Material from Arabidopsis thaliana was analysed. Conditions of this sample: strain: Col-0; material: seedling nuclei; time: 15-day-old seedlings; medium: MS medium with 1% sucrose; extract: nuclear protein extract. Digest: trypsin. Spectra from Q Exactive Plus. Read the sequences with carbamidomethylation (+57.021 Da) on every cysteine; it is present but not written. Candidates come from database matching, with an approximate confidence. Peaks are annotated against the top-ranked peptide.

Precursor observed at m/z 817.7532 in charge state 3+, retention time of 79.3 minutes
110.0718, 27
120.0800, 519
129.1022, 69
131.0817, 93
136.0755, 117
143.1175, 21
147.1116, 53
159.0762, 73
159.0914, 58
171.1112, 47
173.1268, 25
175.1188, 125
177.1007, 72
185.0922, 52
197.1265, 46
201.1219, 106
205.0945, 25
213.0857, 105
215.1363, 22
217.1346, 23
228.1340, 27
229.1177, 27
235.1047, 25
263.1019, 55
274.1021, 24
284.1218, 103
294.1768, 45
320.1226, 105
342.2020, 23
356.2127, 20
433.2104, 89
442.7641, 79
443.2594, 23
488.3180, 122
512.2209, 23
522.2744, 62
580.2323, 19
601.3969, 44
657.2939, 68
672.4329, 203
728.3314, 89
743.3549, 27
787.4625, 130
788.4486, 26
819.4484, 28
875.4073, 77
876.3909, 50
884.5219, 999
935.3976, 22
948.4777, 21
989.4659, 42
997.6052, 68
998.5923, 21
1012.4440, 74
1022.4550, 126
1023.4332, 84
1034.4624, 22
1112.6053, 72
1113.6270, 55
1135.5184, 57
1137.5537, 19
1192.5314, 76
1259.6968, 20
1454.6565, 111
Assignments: y1 +R = 175.1188; y4 +SLL = 488.3180; y5 +I = 601.3969; y6 +A = 672.4329; y7 +D = 787.4625; y8 +P = 884.5219; y8(2+) = 442.7641; y9 +I = 997.6052; y11 +FD = 1259.6968; b2 +SA = 159.0762; b3 +D = 274.1021; b6 +FVH = 657.2939; b7 +A = 728.3314; b8 +F = 875.4073; b9 +M(+15.99) = 1022.4550; b10 +L = 1135.5184; b11 +G = 1192.5314; b13 +FD = 1454.6565; a2 = 131.0817; int(LG-CO) = 143.1175; int(LG) = 171.1112; int(IS-CO) = 173.1268; int(GF-CO) = 177.1007; int(PD-CO) = 185.0922; int(IS) = 201.1219; int(GF) = 205.0945; int(PD) = 213.0857; int(DI) = 229.1177; int(DF) = 263.1019; int(PDA) = 284.1218; int(GFD) = 320.1226; int(ADFV) = 433.2104; immonium H = 110.0718; immonium F = 120.0800
Call: SADFVHAFM(+15.99)LGFDIPDAISLLR
Confidence: 0.99
PTMs: oxidation on M9 | Formula: C113H171N27O32S | Matched intensity: 76% | Protein: At3g13230 (At3g13230, Q9LTU6) | Location: 98-119 | Taxon: Arabidopsis thaliana | Order not shown by the fragments: S1-A2, F4-H6, F12-D13, S19-L21